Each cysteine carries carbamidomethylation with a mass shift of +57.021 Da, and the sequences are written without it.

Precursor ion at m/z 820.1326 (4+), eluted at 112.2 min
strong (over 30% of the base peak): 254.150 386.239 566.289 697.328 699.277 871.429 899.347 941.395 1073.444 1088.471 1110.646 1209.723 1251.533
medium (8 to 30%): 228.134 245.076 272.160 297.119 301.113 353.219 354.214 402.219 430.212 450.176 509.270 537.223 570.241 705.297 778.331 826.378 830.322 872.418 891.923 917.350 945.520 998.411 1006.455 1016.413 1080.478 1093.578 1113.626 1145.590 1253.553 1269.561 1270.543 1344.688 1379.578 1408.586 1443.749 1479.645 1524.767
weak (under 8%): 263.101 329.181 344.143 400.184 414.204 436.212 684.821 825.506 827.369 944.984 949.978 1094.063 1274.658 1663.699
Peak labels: 509.270 y4, 566.289 y5, 697.328 y6, 826.378 y7, 941.395 y8, 1088.471 y9, 1251.533 y10, 1379.578 y11, 1663.699 y14, 570.241 b5, 699.277 b6, 830.322 b7, 917.350 b8, 1016.413 b9, 1073.444 b10, 537.223 b10 2+, 329.181 y3-NH3, 899.347 b8-H2O, 450.176 b8-H2O 2+, 998.411 b9-H2O, 1269.561 b12-H2O, 1270.543 b12-NH3, 684.821 b13-H2O 2+, 827.369 b16-H2O 2+, 891.923 b17-NH3 2+, 228.134 int(QV), 245.076 int(DE), 254.150 int(GLT-H2O), 263.101 int(FD), 272.160 int(GLT), 301.113 int(NGE)
Candidate: HFNNGEMSVGLTVIDGQVQYFDEMGYQAK, firm
Modifications: none
Formula: C144H213N37O47S2
Precursor mass error: +4.8 ppm
Explained intensity: 54%
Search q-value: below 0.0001
Protein match: Glucosyltransferase-I (gtfB, P08987)
Protein positions: 1163-1191
Order not fixed by the main ion series: H1-G5, L11-D15, G16-V18, Y26-K29

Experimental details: Sample from Streptococcus mutans serotype C. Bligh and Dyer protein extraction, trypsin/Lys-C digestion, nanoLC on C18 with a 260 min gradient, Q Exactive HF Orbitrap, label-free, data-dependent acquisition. Recorded for this sample: material: cytoplasmic membrane; medium: Terleckyj defined medium; genotype: srtA deletion. The proteins had been digested by trypsin. Data were collected on Q Exactive HF.